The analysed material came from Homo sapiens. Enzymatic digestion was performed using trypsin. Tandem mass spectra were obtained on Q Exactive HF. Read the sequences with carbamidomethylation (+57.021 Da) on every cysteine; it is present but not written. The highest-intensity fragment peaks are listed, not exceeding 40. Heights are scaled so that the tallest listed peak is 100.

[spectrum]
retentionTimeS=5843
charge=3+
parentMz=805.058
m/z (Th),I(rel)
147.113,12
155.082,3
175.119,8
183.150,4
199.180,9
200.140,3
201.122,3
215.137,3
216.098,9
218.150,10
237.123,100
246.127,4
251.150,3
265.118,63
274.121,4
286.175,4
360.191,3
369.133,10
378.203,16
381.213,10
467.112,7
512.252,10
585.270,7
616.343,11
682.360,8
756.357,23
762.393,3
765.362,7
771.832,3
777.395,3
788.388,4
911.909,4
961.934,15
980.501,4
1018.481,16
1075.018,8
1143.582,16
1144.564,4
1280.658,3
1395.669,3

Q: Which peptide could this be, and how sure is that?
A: TYILTCEHDVLRDDGIMYAK
Match confidence: 99%

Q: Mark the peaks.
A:
a2	237.12
b2	265.12
b8	1018.48
b3	378.20
y16(2+)	961.93
y1	147.11
y4	512.25
y3	381.21
y2	218.15
y6	682.36
y18(2+)	1075.02
y12	1395.67
y2-H2O	200.14
b3-H2O	360.19
y11	1280.66
internal LT	215.14
y2-NH3	201.12

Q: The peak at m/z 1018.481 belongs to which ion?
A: The annotation at m/z 1018.481 is b8, which stands for the first 8 residues (TYILTCEH), charge 1+.

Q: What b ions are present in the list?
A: b2, b3 and b8.

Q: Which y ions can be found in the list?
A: y1, y2, y3, y4, y6, y11, y12, y16 and y18.